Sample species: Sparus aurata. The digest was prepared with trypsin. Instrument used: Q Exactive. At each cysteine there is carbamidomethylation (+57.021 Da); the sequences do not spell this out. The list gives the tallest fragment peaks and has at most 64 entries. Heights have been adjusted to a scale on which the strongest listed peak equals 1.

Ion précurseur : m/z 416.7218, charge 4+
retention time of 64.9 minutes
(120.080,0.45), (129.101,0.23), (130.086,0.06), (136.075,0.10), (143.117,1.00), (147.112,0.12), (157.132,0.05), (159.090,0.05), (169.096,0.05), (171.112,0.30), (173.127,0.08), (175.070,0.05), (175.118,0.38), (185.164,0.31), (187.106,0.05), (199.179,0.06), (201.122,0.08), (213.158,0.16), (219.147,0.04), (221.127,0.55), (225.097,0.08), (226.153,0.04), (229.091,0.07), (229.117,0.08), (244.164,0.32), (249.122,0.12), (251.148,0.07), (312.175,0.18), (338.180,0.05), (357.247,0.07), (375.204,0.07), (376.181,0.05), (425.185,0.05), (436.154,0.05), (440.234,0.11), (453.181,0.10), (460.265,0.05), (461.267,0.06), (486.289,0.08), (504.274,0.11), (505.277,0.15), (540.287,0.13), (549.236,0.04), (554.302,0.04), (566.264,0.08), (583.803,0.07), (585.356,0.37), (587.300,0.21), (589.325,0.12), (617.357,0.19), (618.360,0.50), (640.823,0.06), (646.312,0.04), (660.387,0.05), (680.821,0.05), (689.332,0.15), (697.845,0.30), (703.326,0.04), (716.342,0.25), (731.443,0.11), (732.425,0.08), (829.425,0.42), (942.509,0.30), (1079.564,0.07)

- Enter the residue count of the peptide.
  14 amino acid residues.

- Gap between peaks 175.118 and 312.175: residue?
  Between the peaks lies a gap of 137.057, matching histidine (H), for which the residue mass is 137.059.

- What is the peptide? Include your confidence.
  VAVNNSHLLEFQHR (very strong)

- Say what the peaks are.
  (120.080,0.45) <imm. F>, (129.101,0.23) <?>, (130.086,0.06) <?>, (136.075,0.10) <?>, (143.117,1.00) <a2>, (147.112,0.12) <?>, (157.132,0.05) <?>, (159.090,0.05) <?>, (169.096,0.05) <?>, (171.112,0.30) <b2>, (173.127,0.08) <?>, (175.070,0.05) <?>, (175.118,0.38) <y1>, (185.164,0.31) <?>, (187.106,0.05) <?>, (199.179,0.06) <?>, (201.122,0.08) <?>, (213.158,0.16) <?>, (219.147,0.04) <?>, (221.127,0.55) <?>, (225.097,0.08) <internal SH>, (226.153,0.04) <?>, (229.091,0.07) <internal NN>, (229.117,0.08) <?>, (244.164,0.32) <?>, (249.122,0.12) <?>, (251.148,0.07) <internal HL>, (312.175,0.18) <y2>, (338.180,0.05) <internal SHL>, (357.247,0.07) <?>, (375.204,0.07) <?>, (376.181,0.05) <?>, (425.185,0.05) <?>, (436.154,0.05) <?>, (440.234,0.11) <y3>, (453.181,0.10) <internal NNSH>, (460.265,0.05) <?>, (461.267,0.06) <?>, (486.289,0.08) <?>, (504.274,0.11) <?>, (505.277,0.15) <?>, (540.287,0.13) <y8(2+)>, (549.236,0.04) <?>, (554.302,0.04) <?>, (566.264,0.08) <?>, (583.803,0.07) <y9(2+)>, (585.356,0.37) <?>, (587.300,0.21) <y4>, (589.325,0.12) <?>, (617.357,0.19) <?>, (618.360,0.50) <?>, (640.823,0.06) <y10(2+)>, (646.312,0.04) <?>, (660.387,0.05) <?>, (680.821,0.05) <?>, (689.332,0.15) <y11-NH3(2+)>, (697.845,0.30) <y11(2+)>, (703.326,0.04) <?>, (716.342,0.25) <y5>, (731.443,0.11) <?>, (732.425,0.08) <?>, (829.425,0.42) <y6>, (942.509,0.30) <y7>, (1079.564,0.07) <y8>

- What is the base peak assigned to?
  It is a2 at m/z 143.117: the first 2 residues (VA), charge 1+, minus CO.

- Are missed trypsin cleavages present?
  Zero.

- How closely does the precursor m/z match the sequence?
  theoretical_mz=416.7220; error=-0.6 ppm.

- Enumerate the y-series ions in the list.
  y1, y2, y3, y4, y5, y6, y7, y8, y9, y10 and y11.